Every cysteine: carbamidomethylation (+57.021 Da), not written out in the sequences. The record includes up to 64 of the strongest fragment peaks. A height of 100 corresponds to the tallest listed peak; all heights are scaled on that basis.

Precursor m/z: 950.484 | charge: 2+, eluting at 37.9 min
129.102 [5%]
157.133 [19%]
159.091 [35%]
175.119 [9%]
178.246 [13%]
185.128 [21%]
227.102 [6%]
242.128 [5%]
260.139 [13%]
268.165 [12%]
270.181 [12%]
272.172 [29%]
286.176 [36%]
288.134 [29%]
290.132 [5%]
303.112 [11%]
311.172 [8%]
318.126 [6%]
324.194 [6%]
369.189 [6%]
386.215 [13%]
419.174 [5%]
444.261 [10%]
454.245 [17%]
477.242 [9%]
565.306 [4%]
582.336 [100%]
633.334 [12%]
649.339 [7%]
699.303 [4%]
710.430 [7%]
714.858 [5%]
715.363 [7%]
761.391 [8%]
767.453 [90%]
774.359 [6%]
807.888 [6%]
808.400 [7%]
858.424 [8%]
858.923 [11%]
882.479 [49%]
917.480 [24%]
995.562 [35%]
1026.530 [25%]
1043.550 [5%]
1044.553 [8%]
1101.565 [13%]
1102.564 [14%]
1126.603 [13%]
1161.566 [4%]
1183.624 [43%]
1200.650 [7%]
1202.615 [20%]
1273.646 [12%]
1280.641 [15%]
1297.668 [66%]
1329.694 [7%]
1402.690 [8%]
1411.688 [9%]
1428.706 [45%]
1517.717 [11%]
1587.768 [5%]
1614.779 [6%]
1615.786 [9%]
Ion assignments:
175.119	y(1) +R
272.172	y(2) +P
386.215	y(3) +N
582.336	y(5) +PV
710.430	y(6) +K
767.453	y(7) +G
882.479	y(8) +D
995.562	y(9) +I
1126.603	y(10) +M
1183.624	y(11) +G
1297.668	y(12) +N
649.339	y(12) 2+
1428.706	y(13) +M
714.858	y(13) 2+
1614.779	y(14) +W
858.424	y(15) 2+ +T
185.128	b(2) +AI
286.176	b(3) +T
774.359	b(7)
369.189	y(3)-NH3
565.306	y(5)-NH3
1280.641	y(12)-NH3
1411.688	y(13)-NH3
268.165	b(3)-H2O
454.245	b(4)-H2O
157.133	a(2)
260.139	internal TW-CO
288.134	internal TW
290.132	internal WM-CO
303.112	internal MNG
311.172	internal PVN
318.126	internal WM
419.174	internal TWM
159.091	immonium W
715.363	y(13) 2+ isotope
858.923	y(15) 2+ isotope
1615.786	y(14) isotope
Suggested sequence: AITWMNGMIDGKPVNPR
Assignment confidence: firm, 99%
Also possible: none close
Modifications: none
Molecular formula: C83H134N24O23S2
Theoretical neutral mass: 1898.9495 Da
Bonds covered: 14 of 16
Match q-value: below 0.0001

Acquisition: Organism(s): Prevotella intermedia ATCC 25611 = DSM 20706. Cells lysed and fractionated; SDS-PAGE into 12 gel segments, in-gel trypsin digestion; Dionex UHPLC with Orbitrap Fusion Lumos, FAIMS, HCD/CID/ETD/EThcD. The sample: strain: ATCC 25611. Protease for the digest: trypsin. The instrument was Orbitrap Fusion Lumos.